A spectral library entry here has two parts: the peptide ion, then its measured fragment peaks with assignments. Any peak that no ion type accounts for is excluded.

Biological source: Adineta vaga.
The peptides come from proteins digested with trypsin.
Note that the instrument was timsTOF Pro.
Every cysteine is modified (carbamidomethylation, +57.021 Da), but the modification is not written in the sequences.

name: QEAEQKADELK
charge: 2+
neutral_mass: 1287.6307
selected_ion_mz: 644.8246
mz: [260.199,312.121,329.143,371.229,389.243,429.198,441.699,480.751,516.278,557.297,571.786,575.305,635.817,636.314,703.405,831.452,882.393,960.502,1012.419,1031.535]
rel: [0.081,0.099,0.059,0.051,0.166,0.104,0.085,0.068,0.133,0.128,0.084,0.254,0.586,1.000,0.219,0.079,0.115,0.137,0.140,0.293]
assignment: ["y2","b3-NH3","b3","y3-H2O","y3","int(ADEL)","b8-H2O 2+","y8 2+","y9 2+","y5-H2O","y10-H2O 2+","y5","p-H2O 2+","p-NH3 2+","y6","y7","b8-H2O","y8","b9-NH3","y9"]
Match probability: 99%

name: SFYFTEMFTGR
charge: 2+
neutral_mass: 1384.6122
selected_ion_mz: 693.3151
mz: [207.115,235.108,283.144,311.140,333.188,398.172,412.191,480.258,509.208,545.240,559.258,567.257,611.298,684.308,684.812,722.332,740.340,757.318,823.380,824.367,841.386,988.456,1151.521]
rel: [0.071,0.050,0.139,0.066,0.056,0.159,0.039,0.233,0.050,0.037,0.030,0.059,0.384,0.033,0.038,0.033,0.460,0.062,0.040,0.080,1.000,0.722,0.357]
assignment: ["a2","b2","int(FY-CO)","int(FY)","y3","b3","y7-H2O 2+","y4","int(FTEM)","b4","int(FYFT)","y9-H2O 2+","y5","p-H2O 2+","p-H2O 2+ isotope","y6-H2O","y6","b6-H2O","y7-H2O","y7-NH3","y7","y8","y9"]
Match probability: 99%

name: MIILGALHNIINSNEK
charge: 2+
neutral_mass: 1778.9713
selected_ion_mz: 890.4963
mz: [242.149,245.133,284.195,358.218,365.195,390.202,460.209,471.304,477.235,528.326,573.271,574.244,591.276,591.321,591.827,599.361,626.833,646.341,646.837,655.344,684.446,704.360,711.885,712.444,768.438,768.933,817.446,821.508,849.506,881.985,931.482,963.546,1068.544,1181.628,1189.701,1309.687]
rel: [0.138,0.363,0.131,1.000,0.103,0.406,0.099,0.208,0.253,0.172,0.088,0.193,0.612,0.132,0.132,0.721,0.130,0.091,0.130,0.254,0.199,0.640,0.800,0.250,0.762,0.817,0.231,0.128,0.193,0.403,0.529,0.172,0.667,0.491,0.211,0.580]
assignment: ["int(LGA)","b2","int(ILG)","b3","int(LHN)","y3","y4-NH3","b4","y4","b5","y5-H2O","y5-NH3","y5","y10 2+","y10 2+ isotope","b6","y11 2+","y12-H2O 2+","y12-NH3 2+","y12 2+","a7","y6","y13 2+","b7","y14 2+","y14 2+ isotope","y7","a8","b8","p-NH3 2+","y8","b9","y9","y10","b11","y12"]
Match probability: 99%

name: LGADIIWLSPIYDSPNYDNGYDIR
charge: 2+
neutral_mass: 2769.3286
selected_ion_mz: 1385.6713
mz: [403.229,470.259,528.282,583.342,623.316,737.359,741.429,751.417,769.427,852.385,882.511,951.524,969.544,1015.443,1151.037,1179.683,1226.554]
rel: [0.078,0.145,0.230,0.316,0.170,0.238,0.175,0.154,0.644,0.160,1.000,0.089,0.745,0.075,0.111,0.081,0.081]
assignment: ["y3","b5","int(DIIW)","b6","y5","y6","a7","b7-H2O","b7","y7","b8","b9-H2O","b9","y8","y19 2+","b11","y10"]
Match probability: 99%

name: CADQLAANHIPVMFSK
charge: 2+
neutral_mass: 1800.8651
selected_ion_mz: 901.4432
mz: [347.104,357.179,381.215,428.216,458.139,475.164,512.256,560.252,571.219,588.249,607.823,611.326,631.290,645.817,646.321,659.280,690.360,708.376,713.292,719.882,728.391,728.896,730.325,785.908,821.431,821.464,844.365,892.436,892.940,958.515,981.423,1072.559,1094.510,1143.605,1214.642,1290.637]
rel: [0.085,0.055,0.128,0.035,0.031,0.224,0.291,0.074,0.030,0.251,0.026,0.035,0.062,0.056,0.080,0.096,0.055,1.000,0.032,0.048,0.062,0.108,0.062,0.130,0.050,0.117,0.032,0.119,0.299,0.180,0.181,0.098,0.407,0.136,0.103,0.042]
assignment: ["b3","int(DQL)","y3","int(ADQL)","b4-NH3","b4","y4","a5","b5-NH3","b5","y11 2+","y5","a6","b12 2+","b12 2+ isotope","b6","y6-H2O","y6","b7-NH3","y13-NH3 2+","y13 2+","y13 2+ isotope","b7","y14 2+","y15 2+","y7","b8","p-H2O 2+","p-NH3 2+","y8","b9","y9","b10","y10","y11","b12"]
Match probability: 99%